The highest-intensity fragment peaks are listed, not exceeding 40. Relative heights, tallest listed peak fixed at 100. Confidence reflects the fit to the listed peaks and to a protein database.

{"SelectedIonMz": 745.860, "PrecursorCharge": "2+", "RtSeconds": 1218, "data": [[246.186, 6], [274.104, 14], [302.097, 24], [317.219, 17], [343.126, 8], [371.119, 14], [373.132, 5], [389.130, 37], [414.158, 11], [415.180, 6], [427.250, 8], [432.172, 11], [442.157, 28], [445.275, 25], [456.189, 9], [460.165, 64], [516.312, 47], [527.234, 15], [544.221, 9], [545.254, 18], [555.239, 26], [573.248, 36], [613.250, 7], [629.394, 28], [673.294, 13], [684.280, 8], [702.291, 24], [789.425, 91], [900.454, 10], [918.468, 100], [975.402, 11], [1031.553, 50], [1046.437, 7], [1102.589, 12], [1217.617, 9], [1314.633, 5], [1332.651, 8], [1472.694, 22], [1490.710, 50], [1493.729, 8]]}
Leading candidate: SADDALEC[Carbamidomethyl]IAQAVK [firm, 99%]
PTMs: carbamidomethylation on C8 | Calculated monoisotopic mass: 1489.7083 Da | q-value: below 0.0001 | Neutral mass: 1489.705 Da
Assignments: 317.219 -> y3; 445.275 -> y4; 516.312 -> y5; 629.394 -> y6; 789.425 -> y7; 918.468 -> y8; 1031.553 -> y9; 1102.589 -> y10; 1217.617 -> y11; 1332.651 -> y12; 274.104 -> b3; 389.130 -> b4; 460.165 -> b5; 573.248 -> b6; 702.291 -> b7; 975.402 -> b9; 1046.437 -> b10; 900.454 -> y8-H2O; 1314.633 -> y12-H2O; 371.119 -> b4-H2O; 442.157 -> b5-H2O; 555.239 -> b6-H2O; 684.280 -> b7-H2O; 432.172 -> a5; 545.254 -> a6; 1490.710 -> p; 302.097 -> int. ADD; 373.132 -> int. ADDA; 415.180 -> int. DDAL

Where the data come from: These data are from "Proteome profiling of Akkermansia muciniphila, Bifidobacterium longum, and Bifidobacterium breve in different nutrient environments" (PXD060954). The sample derives from Akkermansia muciniphila ATCC BAA-835. Experimental condition: strain: ATCC BAA-835; treatment: monoculture; medium: BHI base medium; material: cell pellet; time: 24 h. The sample was digested using trypsin. The instrument used was timsTOF Pro.